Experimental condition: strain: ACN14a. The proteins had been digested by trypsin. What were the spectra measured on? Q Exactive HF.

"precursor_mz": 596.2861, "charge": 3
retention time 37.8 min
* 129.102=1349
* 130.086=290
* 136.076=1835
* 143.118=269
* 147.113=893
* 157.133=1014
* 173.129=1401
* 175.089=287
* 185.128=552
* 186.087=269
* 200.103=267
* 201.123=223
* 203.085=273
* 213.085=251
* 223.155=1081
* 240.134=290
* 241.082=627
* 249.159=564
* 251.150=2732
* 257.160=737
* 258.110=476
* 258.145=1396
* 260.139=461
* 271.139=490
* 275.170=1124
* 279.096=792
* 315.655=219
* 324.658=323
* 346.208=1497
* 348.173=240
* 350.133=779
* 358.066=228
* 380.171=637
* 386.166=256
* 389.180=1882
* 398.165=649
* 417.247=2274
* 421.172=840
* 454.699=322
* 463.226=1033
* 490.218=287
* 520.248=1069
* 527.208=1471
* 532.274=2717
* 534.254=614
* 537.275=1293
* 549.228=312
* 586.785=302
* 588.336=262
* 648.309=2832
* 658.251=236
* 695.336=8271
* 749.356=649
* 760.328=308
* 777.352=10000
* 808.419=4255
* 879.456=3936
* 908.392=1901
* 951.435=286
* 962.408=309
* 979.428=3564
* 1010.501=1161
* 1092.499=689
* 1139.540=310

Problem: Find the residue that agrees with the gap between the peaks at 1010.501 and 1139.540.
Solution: A difference of 129.039 is observed; it matches glutamate (E), residue mass 129.043.

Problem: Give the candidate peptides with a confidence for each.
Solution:
1. HLPDGQEMAIYDAAQK 99%

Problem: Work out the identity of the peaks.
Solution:
mz,ion
129.10,y1-H2O
130.09,y1-NH3
136.08,Imm-Y
147.11,y1
157.13,internal-AI-CO
175.09,internal-MA-CO
185.13,internal-AI
186.09,internal-GQ
200.10,internal-AQ
203.09,internal-MA
213.09,internal-PD
223.16,a2
251.15,b2
257.16,y2-H2O
258.11,internal-QE
258.15,y2-NH3
271.14,internal-AAQ
275.17,y2
279.10,internal-YD
315.66,b6-H2O(2+)
324.66,b6(2+)
346.21,y3
348.17,y6(2+)
350.13,internal-YDA
380.17,b7-H2O(2+)
386.17,internal-DAAQ
389.18,b7(2+)
398.17,internal-PDGQ
417.25,y4
421.17,internal-YDAA
454.70,b8(2+)
463.23,b4
490.22,b9(2+)
520.25,b5
527.21,internal-PDGQE
532.27,y5
648.31,b6
658.25,internal-PDGQEM
695.34,y6
749.36,a7
760.33,b7-NH3
777.35,b7
808.42,y7
879.46,y8
908.39,b8
951.44,a9
962.41,b9-NH3
979.43,b9
1010.50,y9
1139.54,y10

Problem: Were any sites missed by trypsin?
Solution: No site was missed.